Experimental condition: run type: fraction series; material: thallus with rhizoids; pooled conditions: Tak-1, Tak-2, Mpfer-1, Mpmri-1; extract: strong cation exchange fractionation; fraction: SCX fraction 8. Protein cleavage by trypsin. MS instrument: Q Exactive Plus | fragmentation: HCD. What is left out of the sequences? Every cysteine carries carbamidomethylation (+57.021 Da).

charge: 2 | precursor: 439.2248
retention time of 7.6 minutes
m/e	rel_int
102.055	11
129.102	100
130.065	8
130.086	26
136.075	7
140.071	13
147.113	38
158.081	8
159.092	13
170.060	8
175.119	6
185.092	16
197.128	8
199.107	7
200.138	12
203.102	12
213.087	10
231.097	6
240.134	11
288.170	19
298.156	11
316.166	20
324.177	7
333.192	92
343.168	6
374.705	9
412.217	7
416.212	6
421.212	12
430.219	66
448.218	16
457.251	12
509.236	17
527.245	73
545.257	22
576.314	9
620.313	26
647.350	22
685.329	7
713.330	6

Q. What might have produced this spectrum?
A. ETAKDWK (confident, 99%)

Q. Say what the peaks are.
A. 102.055 is a1 | 129.102 is y1-H2O | 130.086 is y1-NH3 | 147.113 is y1 | 159.092 is W immonium | 200.138 is AK internal | 203.102 is a2 | 213.087 is b2-H2O | 231.097 is b2 | 316.166 is y2-NH3 | 324.177 is y5^2 | 333.192 is y2 | 374.705 is y6^2 | 412.217 is b4-H2O | 416.212 is TAKD internal | 430.219 is precursor-H2O^2 | 448.218 is y3 | 527.245 is b5-H2O | 545.257 is b5 | 576.314 is y4 | 647.350 is y5 | 713.330 is b6-H2O

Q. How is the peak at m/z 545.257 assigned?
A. The identity of the m/z 545.257 peak is b5: the first 5 residues (ETAKD), charge 1+.